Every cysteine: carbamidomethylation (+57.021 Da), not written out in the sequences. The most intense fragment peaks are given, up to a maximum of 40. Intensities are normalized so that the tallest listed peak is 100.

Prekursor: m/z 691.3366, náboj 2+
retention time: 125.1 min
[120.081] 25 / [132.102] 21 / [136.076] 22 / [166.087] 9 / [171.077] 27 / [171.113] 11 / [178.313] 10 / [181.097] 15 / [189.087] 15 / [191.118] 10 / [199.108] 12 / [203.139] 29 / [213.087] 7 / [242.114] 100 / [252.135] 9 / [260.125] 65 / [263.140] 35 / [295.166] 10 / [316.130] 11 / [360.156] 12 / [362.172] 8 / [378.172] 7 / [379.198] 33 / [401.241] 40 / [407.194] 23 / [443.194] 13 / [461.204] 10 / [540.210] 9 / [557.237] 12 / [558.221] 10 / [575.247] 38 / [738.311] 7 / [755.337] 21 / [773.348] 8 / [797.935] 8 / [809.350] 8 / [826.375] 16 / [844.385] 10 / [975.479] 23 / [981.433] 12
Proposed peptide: STAFPDFTNPTAL [0.99]
Mods: none | Cleavages seen: 6 of 12 | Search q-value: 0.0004 | Protein match: Lysosomal alpha-glucosidase (GAA, P10253) | Organism: Homo sapiens | Observed mass: 1380.659 Da | Specificity: one end was not made by the enzyme
Assignments: {"120.081": "F immonium", "132.102": "y1", "171.077": "b2-H2O", "171.113": "internal PT-CO", "181.097": "internal PT-H2O", "189.087": "b2", "199.108": "internal PT", "203.139": "y2", "213.087": "internal PD", "242.114": "b3-H2O", "260.125": "b3", "360.156": "internal FPD", "379.198": "a4", "401.241": "y4", "407.194": "b4", "461.204": "internal PDFT", "575.247": "internal PDFTN", "975.479": "y9", "981.433": "b9"}

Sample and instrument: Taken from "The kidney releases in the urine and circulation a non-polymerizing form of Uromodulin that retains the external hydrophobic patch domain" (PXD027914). The sample derives from Homo sapiens. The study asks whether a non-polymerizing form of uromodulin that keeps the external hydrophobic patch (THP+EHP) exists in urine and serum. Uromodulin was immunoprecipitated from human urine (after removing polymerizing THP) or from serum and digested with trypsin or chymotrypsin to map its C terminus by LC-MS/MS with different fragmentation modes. Experimental condition: method: Orbitrap Fusion Lumos, chymotrypsin digest, EThcD. The digesting enzyme was chymotrypsin. Spectra were acquired by HCD fragmentation.